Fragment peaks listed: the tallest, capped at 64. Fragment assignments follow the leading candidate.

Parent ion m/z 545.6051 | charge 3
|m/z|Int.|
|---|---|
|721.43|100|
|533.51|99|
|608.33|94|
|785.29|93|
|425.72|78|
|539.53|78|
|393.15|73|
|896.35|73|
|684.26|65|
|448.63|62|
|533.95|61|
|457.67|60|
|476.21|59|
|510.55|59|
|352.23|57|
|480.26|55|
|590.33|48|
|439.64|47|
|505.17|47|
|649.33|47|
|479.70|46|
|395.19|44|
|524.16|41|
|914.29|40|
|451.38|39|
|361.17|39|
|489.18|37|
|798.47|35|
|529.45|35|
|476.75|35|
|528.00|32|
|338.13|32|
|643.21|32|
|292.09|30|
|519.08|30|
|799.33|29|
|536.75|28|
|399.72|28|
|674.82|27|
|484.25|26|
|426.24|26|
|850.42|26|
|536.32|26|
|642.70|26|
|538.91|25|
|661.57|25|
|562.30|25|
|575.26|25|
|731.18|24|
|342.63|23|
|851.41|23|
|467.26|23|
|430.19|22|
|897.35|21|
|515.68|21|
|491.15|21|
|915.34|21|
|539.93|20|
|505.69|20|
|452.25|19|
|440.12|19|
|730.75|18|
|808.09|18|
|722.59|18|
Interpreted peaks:
ion	m/z
y2	338.13
y5^2	342.63
y6^2	393.15
y3	395.19
b5^2	425.72
y7^2	457.67
b6-H2O^2	467.26
b6^2	476.21
y4	524.16
precursor-H2O^3	539.53
b3-H2O	590.33
b3	608.33
b9^2	649.33
y5	684.26
b4	721.43
b4 iso1	722.59
b10^2	730.75
y6	785.29
b5	850.42
y7	914.29
y7 iso1	915.34
Call: (tmtpro)-TTTIETC(cam)EGYR
ID confidence: 0.99
Modified residues: a TMTpro tag on the N-terminus and carbamidomethylation on C7
Chemical formula: C62[13C]7H112N16[15N]2O25S
Calculated mass: 1633.7942 Da
Precursor mass error: -0.5 ppm
Share of listed intensity explained: 42%
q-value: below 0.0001
Taxon: Streptomyces formicae
Measured neutral mass: 1633.793 Da

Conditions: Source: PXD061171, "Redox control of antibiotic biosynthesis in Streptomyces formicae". Sample species: Streptomyces formicae. Experimental condition: material: whole-cell biomass; medium: SFM agar; time: 5 days growth. For digestion, trypsin was used. Recorded with CID fragmentation (instrument: Orbitrap Eclipse). Fragment tolerance: 0.5 m/z.